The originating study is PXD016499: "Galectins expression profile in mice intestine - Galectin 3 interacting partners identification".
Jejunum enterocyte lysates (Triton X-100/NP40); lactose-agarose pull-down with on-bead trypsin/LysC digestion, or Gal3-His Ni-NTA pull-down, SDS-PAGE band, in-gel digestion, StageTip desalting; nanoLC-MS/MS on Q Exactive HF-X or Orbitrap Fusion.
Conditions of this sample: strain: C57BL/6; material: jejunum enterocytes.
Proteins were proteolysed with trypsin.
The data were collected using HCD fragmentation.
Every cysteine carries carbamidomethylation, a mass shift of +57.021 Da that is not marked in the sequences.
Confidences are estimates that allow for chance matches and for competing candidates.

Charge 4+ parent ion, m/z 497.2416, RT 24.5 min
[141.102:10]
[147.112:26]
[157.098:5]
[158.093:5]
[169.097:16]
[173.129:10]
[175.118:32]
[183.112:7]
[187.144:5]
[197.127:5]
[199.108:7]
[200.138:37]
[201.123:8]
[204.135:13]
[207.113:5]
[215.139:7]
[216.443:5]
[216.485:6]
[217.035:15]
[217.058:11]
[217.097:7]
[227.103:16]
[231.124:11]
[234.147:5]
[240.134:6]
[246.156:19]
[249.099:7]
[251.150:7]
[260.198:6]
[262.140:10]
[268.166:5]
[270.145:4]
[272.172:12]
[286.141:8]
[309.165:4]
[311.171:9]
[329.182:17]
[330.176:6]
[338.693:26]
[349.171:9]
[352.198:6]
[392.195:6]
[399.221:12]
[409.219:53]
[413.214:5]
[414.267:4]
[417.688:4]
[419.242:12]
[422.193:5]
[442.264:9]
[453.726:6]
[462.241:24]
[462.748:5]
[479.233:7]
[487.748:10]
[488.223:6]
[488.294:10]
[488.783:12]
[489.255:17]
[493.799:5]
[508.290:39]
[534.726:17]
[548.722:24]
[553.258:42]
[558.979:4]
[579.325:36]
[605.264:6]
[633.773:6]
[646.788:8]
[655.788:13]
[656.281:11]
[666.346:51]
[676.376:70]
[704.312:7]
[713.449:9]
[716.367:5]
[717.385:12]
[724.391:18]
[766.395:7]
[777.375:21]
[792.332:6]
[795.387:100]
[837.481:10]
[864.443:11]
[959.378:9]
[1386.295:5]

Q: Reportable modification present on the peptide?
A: Yes. Modification(s): oxidation on M6.

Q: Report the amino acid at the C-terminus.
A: The residue is arginine (R).

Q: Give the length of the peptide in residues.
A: 17 residues long.

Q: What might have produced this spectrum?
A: KHNNCM(+15.99)ASHLTPAVYAR [near certain]

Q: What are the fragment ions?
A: y1 at 175.118; y2 at 246.156; y3 at 409.219; y4 at 508.290; y5 at 579.325; y6 at 676.376; y6^2 at 338.693; b8 at 959.378; b9^2 at 548.722; b10^2 at 605.264; b11^2 at 655.788; b12^2 at 704.312; y1-17 at 158.093; y3-17 at 392.195; y6-17^2 at 330.176; b11-18^2 at 646.788; int PAV at 268.166; int TPA at 270.145; int HLT at 352.198